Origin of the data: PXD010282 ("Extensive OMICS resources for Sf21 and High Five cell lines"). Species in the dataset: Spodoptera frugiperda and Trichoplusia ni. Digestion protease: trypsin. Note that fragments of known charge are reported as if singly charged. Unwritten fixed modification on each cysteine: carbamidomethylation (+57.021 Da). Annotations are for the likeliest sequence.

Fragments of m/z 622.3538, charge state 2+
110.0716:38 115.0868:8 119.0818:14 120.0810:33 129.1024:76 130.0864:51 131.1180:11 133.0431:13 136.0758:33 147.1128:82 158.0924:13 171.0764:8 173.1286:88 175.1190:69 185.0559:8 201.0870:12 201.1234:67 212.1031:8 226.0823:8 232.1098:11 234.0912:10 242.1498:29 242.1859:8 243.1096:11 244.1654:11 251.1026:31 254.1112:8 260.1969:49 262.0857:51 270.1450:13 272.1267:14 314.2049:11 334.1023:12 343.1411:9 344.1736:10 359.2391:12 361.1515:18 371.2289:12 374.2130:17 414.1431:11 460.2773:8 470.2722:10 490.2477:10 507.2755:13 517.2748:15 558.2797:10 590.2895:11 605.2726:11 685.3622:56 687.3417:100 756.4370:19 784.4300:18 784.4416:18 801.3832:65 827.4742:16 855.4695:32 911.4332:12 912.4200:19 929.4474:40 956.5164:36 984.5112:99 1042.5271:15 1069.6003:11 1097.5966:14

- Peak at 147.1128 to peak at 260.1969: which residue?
  Between the peaks lies a gap of 113.0841, matching leucine or isoleucine (L/I), for which the residue mass is 113.0841.

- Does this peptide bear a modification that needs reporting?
  No modifications to list.

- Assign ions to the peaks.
  y1 +K	147.1128
y2 +L	260.1969
y4 +AE	460.2773
b4	470.2722
b6 +SQ	685.3622
b7 +V	784.4300
b8 +A	855.4695
b9 +E	984.5112
b10 +L	1097.5966
y1-H2O	129.1024
y1-NH3	130.0864
y2-H2O	242.1859
y3-H2O	371.2289
a7	756.4370
a8	827.4742
a9	956.5164
a10	1069.6003

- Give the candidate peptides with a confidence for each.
  RALESQVAELK
Certainty: firm